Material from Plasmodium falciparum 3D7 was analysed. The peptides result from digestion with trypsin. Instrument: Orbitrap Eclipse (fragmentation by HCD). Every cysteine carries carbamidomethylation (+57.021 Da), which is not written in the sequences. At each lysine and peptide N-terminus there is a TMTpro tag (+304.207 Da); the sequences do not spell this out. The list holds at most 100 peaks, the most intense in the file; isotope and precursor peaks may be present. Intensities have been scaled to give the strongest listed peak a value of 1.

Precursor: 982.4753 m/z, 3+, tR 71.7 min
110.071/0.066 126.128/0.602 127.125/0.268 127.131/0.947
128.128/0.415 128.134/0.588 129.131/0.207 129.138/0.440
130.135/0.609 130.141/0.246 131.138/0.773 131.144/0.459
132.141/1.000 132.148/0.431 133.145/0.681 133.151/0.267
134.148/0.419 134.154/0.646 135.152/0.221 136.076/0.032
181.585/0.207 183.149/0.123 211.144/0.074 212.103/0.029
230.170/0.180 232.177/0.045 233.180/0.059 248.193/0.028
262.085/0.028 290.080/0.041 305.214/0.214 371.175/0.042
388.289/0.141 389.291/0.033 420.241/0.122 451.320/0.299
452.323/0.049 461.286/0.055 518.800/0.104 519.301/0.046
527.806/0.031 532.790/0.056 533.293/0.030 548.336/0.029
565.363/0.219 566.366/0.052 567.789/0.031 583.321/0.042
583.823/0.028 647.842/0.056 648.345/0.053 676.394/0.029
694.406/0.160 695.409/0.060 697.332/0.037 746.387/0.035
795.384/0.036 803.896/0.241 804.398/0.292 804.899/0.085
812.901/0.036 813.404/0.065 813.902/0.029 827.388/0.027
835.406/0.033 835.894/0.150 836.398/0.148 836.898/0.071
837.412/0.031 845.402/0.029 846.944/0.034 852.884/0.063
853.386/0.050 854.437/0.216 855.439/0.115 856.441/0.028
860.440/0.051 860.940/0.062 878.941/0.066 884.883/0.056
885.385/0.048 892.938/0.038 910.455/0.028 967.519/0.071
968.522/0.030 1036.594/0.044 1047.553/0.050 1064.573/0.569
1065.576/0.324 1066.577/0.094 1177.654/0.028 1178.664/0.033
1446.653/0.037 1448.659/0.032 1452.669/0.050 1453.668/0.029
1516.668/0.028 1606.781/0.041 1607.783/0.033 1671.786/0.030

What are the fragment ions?
- 126.13: tag reporter
- 127.13: tag reporter
- 127.13: tag reporter
- 128.13: tag reporter
- 128.13: tag reporter
- 129.13: tag reporter
- 129.14: tag reporter
- 130.14: tag reporter
- 130.14: tag reporter
- 131.14: tag reporter
- 131.14: tag reporter
- 132.14: tag reporter
- 132.15: tag reporter
- 133.15: tag reporter
- 133.15: tag reporter
- 134.15: tag reporter
- 134.15: tag reporter
- 135.15: tag reporter
- 183.15: internal IP-CO
- 211.14: internal IP
- 262.09: internal M(ox)N
- 290.08: internal CE
- 305.21: whole tag
- 371.18: internal PLC
- 420.24: b1
- 451.32: y1
- 452.32: y1 iso1
- 461.29: b3-H3PO4 2+
- 518.80: b4-H3PO4 2+
- 519.30: b4-H3PO4 2+ iso1
- 532.79: y6 2+
- 533.29: y6 2+ iso1
- 548.34: y2-NH3
- 565.36: y2
- 566.37: y2 iso1
- 567.79: b4 2+
- 583.32: b5-H3PO4 2+
- 583.82: b5-H3PO4 2+ iso1
- 647.84: b6-H3PO4 2+
- 648.35: b6-H3PO4 2+ iso1
- 676.39: y3-H2O
- 694.41: y3
- 695.41: y3 iso1
- 835.89: b9-H3PO4 2+
- 836.40: b9-H3PO4 2+ iso1
- 836.90: b9-H3PO4 2+ iso2
- 837.41: y4-NH3
- 854.44: y4
- 855.44: y4 iso1
- 856.44: y4 iso2
- 884.88: b9 2+
- 885.39: b9 2+ iso1
- 967.52: y5
- 968.52: y5 iso1
- 1036.59: b4-H3PO4
- 1047.55: y6-NH3
- 1064.57: y6
- 1065.58: y6 iso1
- 1066.58: y6 iso2
- 1177.65: y7
- 1178.66: y7 iso1

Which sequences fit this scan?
{"DKS(ph)DEEM(ox)NDIPLCENK": "99%"}